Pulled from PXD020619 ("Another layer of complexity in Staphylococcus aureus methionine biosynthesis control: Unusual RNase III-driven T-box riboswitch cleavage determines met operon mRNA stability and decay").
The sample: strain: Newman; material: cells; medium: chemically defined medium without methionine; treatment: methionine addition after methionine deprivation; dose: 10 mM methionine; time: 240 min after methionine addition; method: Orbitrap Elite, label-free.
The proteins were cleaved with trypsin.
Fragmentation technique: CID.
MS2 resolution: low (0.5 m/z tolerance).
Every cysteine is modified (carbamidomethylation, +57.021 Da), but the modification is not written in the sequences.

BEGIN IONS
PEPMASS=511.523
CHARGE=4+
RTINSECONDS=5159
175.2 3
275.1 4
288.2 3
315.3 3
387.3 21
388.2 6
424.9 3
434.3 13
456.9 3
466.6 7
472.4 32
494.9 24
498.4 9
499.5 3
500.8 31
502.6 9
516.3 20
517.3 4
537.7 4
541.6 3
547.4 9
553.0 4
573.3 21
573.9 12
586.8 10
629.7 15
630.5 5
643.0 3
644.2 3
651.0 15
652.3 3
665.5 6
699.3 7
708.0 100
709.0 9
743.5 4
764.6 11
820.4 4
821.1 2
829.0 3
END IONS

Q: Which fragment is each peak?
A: {"y1": 175.2, "y2": 288.2, "y3": 387.3, "y3 isotope": 388.2, "b11+++": 434.3, "y4-H2O": 498.4, "y4-H2O isotope": 499.5, "y4": 516.3, "y4 isotope": 517.3, "b10++": 586.8, "b11++": 651.0, "b12++": 708.0, "y6": 743.5, "b13++": 764.6, "b14++": 829.0}

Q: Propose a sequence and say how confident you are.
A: IDHYLGKDMVQNIEVLR [99%]